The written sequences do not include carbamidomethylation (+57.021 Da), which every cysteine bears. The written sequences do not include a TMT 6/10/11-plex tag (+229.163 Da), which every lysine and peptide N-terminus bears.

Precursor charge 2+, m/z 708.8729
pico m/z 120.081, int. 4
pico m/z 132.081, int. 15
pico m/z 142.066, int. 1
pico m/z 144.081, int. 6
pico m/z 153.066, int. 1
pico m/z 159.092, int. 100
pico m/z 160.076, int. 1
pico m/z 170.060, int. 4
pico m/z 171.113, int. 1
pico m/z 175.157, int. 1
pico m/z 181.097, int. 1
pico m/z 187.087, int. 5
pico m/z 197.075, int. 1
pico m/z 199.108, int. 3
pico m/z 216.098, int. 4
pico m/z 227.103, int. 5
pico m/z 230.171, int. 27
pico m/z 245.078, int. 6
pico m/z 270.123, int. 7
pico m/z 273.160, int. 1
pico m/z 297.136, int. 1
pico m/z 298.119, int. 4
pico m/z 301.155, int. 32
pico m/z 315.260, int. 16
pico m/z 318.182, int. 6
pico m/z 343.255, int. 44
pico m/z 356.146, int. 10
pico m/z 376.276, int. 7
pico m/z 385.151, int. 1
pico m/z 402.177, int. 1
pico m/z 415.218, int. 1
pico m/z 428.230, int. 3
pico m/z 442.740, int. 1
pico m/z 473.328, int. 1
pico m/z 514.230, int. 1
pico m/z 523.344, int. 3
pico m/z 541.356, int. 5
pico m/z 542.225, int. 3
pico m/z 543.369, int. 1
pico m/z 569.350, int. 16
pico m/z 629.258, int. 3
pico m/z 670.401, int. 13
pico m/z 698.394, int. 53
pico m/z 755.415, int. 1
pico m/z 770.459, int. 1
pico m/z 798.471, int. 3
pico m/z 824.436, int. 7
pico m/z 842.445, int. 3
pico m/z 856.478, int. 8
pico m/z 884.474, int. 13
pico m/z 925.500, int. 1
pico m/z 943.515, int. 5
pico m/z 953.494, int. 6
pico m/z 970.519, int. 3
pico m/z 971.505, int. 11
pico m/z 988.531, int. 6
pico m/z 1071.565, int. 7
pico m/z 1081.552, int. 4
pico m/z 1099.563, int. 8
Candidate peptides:
* LPEEWSQWL (confidence 0.99)
Mods: only the fixed ones | Chemical formula: C65[13C]4H98N13[15N]O18 | Monoisotopic mass: 1415.7288 Da | Error: +1.7 ppm | Share of listed intensity explained: 73% | Species: Homo sapiens
Interpreted peaks:
pico m/z 120.081, int. 4 [n/a]
pico m/z 132.081, int. 15 [n/a]
pico m/z 142.066, int. 1 [n/a]
pico m/z 144.081, int. 6 [n/a]
pico m/z 153.066, int. 1 [n/a]
pico m/z 159.092, int. 100 [imm. W]
pico m/z 160.076, int. 1 [n/a]
pico m/z 170.060, int. 4 [n/a]
pico m/z 171.113, int. 1 [n/a]
pico m/z 175.157, int. 1 [n/a]
pico m/z 181.097, int. 1 [n/a]
pico m/z 187.087, int. 5 [n/a]
pico m/z 197.075, int. 1 [n/a]
pico m/z 199.108, int. 3 [internal-PE-CO]
pico m/z 216.098, int. 4 [internal-SQ]
pico m/z 227.103, int. 5 [internal-PE]
pico m/z 230.171, int. 27 [cleaved tag]
pico m/z 245.078, int. 6 [n/a]
pico m/z 270.123, int. 7 [n/a]
pico m/z 273.160, int. 1 [n/a]
pico m/z 297.136, int. 1 [n/a]
pico m/z 298.119, int. 4 [n/a]
pico m/z 301.155, int. 32 [n/a]
pico m/z 315.260, int. 16 [a1]
pico m/z 318.182, int. 6 [y2]
pico m/z 343.255, int. 44 [b1]
pico m/z 356.146, int. 10 [internal-PEE]
pico m/z 376.276, int. 7 [n/a]
pico m/z 385.151, int. 1 [n/a]
pico m/z 402.177, int. 1 [internal-WSQ]
pico m/z 415.218, int. 1 [n/a]
pico m/z 428.230, int. 3 [y3-H2O]
pico m/z 442.740, int. 1 [n/a]
pico m/z 473.328, int. 1 [n/a]
pico m/z 514.230, int. 1 [n/a]
pico m/z 523.344, int. 3 [n/a]
pico m/z 541.356, int. 5 [a3]
pico m/z 542.225, int. 3 [internal-PEEW]
pico m/z 543.369, int. 1 [n/a]
pico m/z 569.350, int. 16 [b3]
pico m/z 629.258, int. 3 [internal-PEEWS]
pico m/z 670.401, int. 13 [a4]
pico m/z 698.394, int. 53 [b4]
pico m/z 755.415, int. 1 [n/a]
pico m/z 770.459, int. 1 [n/a]
pico m/z 798.471, int. 3 [n/a]
pico m/z 824.436, int. 7 [n/a]
pico m/z 842.445, int. 3 [n/a]
pico m/z 856.478, int. 8 [a5]
pico m/z 884.474, int. 13 [b5]
pico m/z 925.500, int. 1 [n/a]
pico m/z 943.515, int. 5 [a6]
pico m/z 953.494, int. 6 [b6-H2O]
pico m/z 970.519, int. 3 [n/a]
pico m/z 971.505, int. 11 [b6]
pico m/z 988.531, int. 6 [n/a]
pico m/z 1071.565, int. 7 [a7]
pico m/z 1081.552, int. 4 [b7-H2O]
pico m/z 1099.563, int. 8 [b7]

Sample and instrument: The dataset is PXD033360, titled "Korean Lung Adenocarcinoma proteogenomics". The sample comes from Homo sapiens. Digest: trypsin. The mass spectrometer used was Q Exactive, with HCD as the fragmentation method.